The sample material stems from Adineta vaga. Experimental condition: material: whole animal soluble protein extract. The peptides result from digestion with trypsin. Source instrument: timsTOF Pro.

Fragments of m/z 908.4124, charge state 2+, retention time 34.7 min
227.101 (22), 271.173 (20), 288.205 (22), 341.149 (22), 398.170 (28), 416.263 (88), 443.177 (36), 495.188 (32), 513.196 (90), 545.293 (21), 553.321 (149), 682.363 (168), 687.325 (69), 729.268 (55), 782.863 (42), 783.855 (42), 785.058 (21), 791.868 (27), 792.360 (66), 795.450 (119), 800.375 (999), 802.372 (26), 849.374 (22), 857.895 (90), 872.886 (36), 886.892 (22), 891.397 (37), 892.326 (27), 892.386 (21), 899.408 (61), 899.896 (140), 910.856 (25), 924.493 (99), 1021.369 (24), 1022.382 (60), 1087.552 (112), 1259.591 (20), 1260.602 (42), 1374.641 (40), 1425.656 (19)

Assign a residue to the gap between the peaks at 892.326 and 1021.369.
A residue mass of 129.043, that of glutamate (E), matches the observed gap of 129.043.

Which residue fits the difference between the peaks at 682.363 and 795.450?
Spacing 113.087 -> leucine or isoleucine (L/I), residue mass 113.084.

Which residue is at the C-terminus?
R (arginine).

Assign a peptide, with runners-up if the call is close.
TDPENGDYELEHGAIR 99%

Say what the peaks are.
800.38 y14^2; 682.36 y6; 553.32 y5; 899.90 prec-17^2; 795.45 y7; 1087.55 y9; 924.49 y8; 857.90 y15^2; 513.20 internal PENGD; 416.26 y4; 687.33 y12^2; 899.41 prec-18^2; 729.27 b7; 443.18 b4; 398.17 internal PENG; 791.87 y14-17^2; 892.33 b8; 1021.37 b9; 288.21 y2; 849.37 y15-17^2; 227.10 internal PE; 271.17 y2-17; 1259.59 y11

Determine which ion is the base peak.
That's y14^2 at m/z 800.375, in other words the last 14 residues (PENGDYELEHGAIR), charge 2+.